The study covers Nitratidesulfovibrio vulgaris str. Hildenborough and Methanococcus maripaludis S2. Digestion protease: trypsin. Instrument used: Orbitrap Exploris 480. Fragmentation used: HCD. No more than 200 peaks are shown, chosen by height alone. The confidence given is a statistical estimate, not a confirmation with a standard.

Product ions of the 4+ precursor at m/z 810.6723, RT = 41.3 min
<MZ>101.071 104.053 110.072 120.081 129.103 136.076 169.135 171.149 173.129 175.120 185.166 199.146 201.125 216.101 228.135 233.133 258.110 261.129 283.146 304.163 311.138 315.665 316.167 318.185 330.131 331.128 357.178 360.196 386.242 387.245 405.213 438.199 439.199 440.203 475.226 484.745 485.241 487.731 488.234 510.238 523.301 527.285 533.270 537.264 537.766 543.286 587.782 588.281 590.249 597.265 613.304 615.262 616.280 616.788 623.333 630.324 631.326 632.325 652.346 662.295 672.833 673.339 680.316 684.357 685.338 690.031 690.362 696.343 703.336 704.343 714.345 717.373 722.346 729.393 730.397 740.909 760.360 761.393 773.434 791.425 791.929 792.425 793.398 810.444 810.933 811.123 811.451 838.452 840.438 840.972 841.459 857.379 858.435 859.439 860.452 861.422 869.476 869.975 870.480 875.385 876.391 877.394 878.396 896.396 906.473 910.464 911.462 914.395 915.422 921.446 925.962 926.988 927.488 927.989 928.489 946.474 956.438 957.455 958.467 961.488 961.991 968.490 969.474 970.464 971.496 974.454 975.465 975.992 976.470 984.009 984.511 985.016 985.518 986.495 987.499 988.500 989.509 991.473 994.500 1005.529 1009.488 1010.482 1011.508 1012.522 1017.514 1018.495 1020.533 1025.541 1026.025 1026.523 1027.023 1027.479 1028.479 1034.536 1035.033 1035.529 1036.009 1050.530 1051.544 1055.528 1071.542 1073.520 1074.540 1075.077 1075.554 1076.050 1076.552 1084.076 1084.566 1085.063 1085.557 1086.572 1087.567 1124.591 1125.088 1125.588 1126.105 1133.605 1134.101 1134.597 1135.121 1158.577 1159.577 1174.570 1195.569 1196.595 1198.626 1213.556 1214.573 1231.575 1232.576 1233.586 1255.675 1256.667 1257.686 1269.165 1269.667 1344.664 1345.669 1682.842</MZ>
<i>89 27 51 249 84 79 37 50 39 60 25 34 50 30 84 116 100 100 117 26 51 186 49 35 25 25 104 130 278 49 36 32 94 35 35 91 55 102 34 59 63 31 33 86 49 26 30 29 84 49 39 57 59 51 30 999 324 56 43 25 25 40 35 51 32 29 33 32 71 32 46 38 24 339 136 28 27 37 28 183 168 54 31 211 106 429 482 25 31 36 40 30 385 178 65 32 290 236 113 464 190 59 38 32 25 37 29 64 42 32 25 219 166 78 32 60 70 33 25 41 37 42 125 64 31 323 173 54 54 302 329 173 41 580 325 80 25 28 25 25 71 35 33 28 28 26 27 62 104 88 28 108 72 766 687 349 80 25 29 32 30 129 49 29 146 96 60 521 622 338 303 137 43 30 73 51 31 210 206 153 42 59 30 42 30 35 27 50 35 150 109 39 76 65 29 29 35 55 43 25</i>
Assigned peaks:
- 386.242: y4+
- 523.301: y5+ +H
- 652.346: y6+ +E
- 838.452: y8+ +SV
- 969.474: y9+ +M
- 684.357: y12++ +LRE
- 740.909: y13++ +I
- 791.425: y14++ +T
- 840.972: y15++ +V
- 869.476: y16++ +G
- 926.988: y17++ +D
- 984.009: y18++ +N
- 1034.536: y19++ +T
- 690.031: y19+++
- 1084.076: y20++ +V
- 1133.605: y21++ +V
- 1269.165: y24++ +GDV
- 261.129: b2+ +M[+15.9949]L
- 360.196: b3+ +V
- 475.226: b4+ +D
- 590.249: b5+ +D
- 703.336: b6+ +L
- 760.360: b7+ +G
- 875.385: b8+ +D
- 974.454: b9+ +V
- 1073.520: b10+ +V
- 129.103: y1-H2O+
- 201.125: y2-NH3+
- 1025.541: y19-H2O++
- 1026.025: y19-NH3++
- 1075.077: y20-H2O++
- 1075.554: y20-NH3++
- 1124.591: y21-H2O++
- 1125.088: y21-NH3++
- 857.379: b8-H2O+
- 956.438: b9-H2O+
- 1055.528: b10-H2O+
- 233.133: a2+
- 171.149: internal-VV-CO
- 199.146: internal-VV
- 216.101: internal-TN
- 330.131: internal-VDD
- 331.128: internal-TND
- 104.053: immonium M
- 110.072: immonium H
- 387.245: y4+ 13C
- 690.362: y19+++ 13C
- 704.343: b6+ 13C
- 791.929: y14++ 13C
- 792.425: y14++ 13C2
- 869.975: y16++ 13C
- 870.480: y16++ 13C2
- 876.391: b8+ 13C
- 877.394: b8+ 13C2
- 878.396: b8+ 13C3
- 927.488: y17++ 13C
- 927.989: y17++ 13C2
- 928.489: y17++ 13C3
- 975.465: b9+ 13C
- 976.470: b9+ 13C2
- 984.511: y18++ 13C
- 985.016: y18++ 13C2
- 985.518: y18++ 13C3
- 1026.523: y19-NH3++ 13C
- 1027.023: y19-NH3++ 13C2
- 1035.033: y19++ 13C
- 1035.529: y19++ 13C2
- 1076.050: y20-NH3++ 13C
- 1076.552: y20-NH3++ 13C2
- 1125.588: y21-NH3++ 13C
- 1134.101: y21++ 13C
- 1134.597: y21++ 13C2
- 1269.667: y24++ 13C
Best candidate: M[+15.9949]LVDDLGDVVVTNDGVTILREMSVEHPAAK
Conf.: 99%
Mods: oxidation on M1
Molecular formula: C138H231N37O48S2
Monoisotopic mass: 3238.6214 Da
Intensity explained: 45%
Precursor neutral mass: 3238.660 Da
Further peaks fit a co-eluting peptide: FYQASTSELFGLVQEVPQTER, 3+, precursor 810.41. Ions: y1+ 175.120, y2+ 304.163, b2+ 311.138, y3+ 405.213, b3+ 439.199, b4+ 510.238, y4+ 533.270, y5+ 630.324, y6+ 729.393, y7+ 858.435, b8+ 914.395, y8+ 986.495, b9+ 1027.479, y9+ 1085.557, b11+ 1231.575, y11+ 1255.675